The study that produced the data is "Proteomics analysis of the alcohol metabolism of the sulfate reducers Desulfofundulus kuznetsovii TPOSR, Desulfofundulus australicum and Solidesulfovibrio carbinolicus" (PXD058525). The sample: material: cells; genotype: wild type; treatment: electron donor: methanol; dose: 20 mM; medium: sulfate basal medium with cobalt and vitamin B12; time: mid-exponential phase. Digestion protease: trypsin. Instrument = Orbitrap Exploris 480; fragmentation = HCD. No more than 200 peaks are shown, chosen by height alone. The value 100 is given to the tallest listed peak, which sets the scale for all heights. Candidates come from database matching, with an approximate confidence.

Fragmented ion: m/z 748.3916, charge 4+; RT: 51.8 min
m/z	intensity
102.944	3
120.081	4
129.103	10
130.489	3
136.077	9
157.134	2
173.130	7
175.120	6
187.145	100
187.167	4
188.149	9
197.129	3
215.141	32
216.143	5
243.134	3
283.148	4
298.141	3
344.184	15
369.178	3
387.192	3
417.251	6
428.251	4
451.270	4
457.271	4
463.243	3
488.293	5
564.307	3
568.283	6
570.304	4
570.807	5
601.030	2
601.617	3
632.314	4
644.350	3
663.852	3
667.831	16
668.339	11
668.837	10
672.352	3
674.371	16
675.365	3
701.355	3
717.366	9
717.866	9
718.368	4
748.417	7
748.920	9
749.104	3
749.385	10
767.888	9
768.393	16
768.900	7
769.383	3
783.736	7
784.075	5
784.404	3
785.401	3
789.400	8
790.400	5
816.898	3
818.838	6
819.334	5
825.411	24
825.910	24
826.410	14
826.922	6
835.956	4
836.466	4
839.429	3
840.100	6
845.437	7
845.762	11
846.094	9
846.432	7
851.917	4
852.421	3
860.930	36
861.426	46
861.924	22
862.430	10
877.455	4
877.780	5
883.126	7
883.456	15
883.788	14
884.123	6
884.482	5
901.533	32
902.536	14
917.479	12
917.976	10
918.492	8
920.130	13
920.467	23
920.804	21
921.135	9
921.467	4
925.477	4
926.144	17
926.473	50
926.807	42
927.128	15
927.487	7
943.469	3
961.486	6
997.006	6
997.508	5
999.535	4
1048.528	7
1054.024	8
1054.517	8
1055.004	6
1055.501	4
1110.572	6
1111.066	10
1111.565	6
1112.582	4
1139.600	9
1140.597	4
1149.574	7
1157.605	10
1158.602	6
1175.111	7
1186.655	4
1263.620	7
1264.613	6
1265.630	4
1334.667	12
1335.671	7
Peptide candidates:
* TIELGEKLDASIADTVANTMKDWAIER (0.99)
Molecular formula: C129H212N34O45S
Explained intensity: 65%
Bond coverage: 21 of 26
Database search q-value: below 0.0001
Matched peaks: 175.12 y1, 417.25 y3, 488.29 y4, 674.37 y5, 789.40 y6, 917.48 y7, 1048.53 y8, 1149.57 y9, 1263.62 y10, 632.31 y10++, 1334.67 y11, 667.83 y11++, 717.37 y12++, 767.89 y13++, 825.41 y14++, 860.93 y15++, 1054.02 y19++, 1110.57 y20++, 845.44 y23+++, 883.13 y24+++, 926.14 y25+++, 215.14 b2, 344.18 b3, 457.27 b4, 999.54 b9, 1157.61 b11, 816.90 y14-NH3++, 851.92 y15-H2O++, 197.13 b2-H2O, 1139.60 b11-H2O, 570.30 b11-H2O++, 570.81 b11-NH3++, 187.15 a2, 243.13 int. IE, 387.19 int. LDAS, 428.25 int. LGEK, 188.15 a2 13C, 216.14 b2 13C, 668.34 y11++ 13C, 668.84 y11++ 13C2, 717.87 y12++ 13C, 718.37 y12++ 13C2, 768.39 y13++ 13C, 768.90 y13++ 13C2, 790.40 y6 13C, 825.91 y14++ 13C, 826.41 y14++ 13C2, 852.42 y15-H2O++ 13C, 861.43 y15++ 13C, 861.92 y15++ 13C2, 862.43 y15++ 13C3, 883.46 y24+++ 13C, 883.79 y24+++ 13C2, 884.12 y24+++ 13C3, 926.47 y25+++ 13C, 926.81 y25+++ 13C2, 1054.52 y19++ 13C, 1111.07 y20++ 13C, 1111.57 y20++ 13C2, 1140.60 b11-H2O 13C, 1158.60 b11 13C, 1264.61 y10 13C, 1335.67 y11 13C